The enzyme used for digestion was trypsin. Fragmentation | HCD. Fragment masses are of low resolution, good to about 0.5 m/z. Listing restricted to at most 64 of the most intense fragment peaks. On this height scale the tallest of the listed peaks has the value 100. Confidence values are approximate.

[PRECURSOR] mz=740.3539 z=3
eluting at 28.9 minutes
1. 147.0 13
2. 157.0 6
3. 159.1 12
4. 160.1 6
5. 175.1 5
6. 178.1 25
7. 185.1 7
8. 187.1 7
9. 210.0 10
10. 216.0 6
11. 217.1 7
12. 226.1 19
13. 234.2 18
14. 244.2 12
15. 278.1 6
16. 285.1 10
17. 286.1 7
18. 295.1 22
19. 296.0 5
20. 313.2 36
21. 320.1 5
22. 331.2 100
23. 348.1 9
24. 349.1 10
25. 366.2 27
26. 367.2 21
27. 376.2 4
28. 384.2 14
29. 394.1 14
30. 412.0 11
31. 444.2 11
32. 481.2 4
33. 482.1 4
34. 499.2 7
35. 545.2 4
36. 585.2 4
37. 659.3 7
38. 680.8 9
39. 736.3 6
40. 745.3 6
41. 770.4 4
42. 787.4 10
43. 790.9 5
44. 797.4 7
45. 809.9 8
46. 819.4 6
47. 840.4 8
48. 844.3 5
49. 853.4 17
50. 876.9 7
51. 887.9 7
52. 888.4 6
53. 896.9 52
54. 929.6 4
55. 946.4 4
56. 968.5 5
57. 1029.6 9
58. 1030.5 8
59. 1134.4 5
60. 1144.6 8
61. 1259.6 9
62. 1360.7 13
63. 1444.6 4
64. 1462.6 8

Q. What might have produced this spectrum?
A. SSYEDGPSEGLEKPDGQAKPK, probability 99%

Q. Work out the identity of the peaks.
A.
147.0: y1 or a2
157.0: b2-H2O
175.1: b2
226.1: y2-H2O
234.2: b4++
244.2: y2
585.2: y17+++
736.3: b7
787.4: b15-H2O++
790.9: y15++
819.4: y16++
840.4: y8
876.9: y17++
968.5: y9

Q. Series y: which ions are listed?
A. y2, y8, y9, y15, y16 and y17.

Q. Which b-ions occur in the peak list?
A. b2, b4 and b7.

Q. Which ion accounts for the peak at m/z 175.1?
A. m/z 175.1: b2, the first 2 residues (SS), charge 1+.

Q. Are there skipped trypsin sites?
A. Count: 0.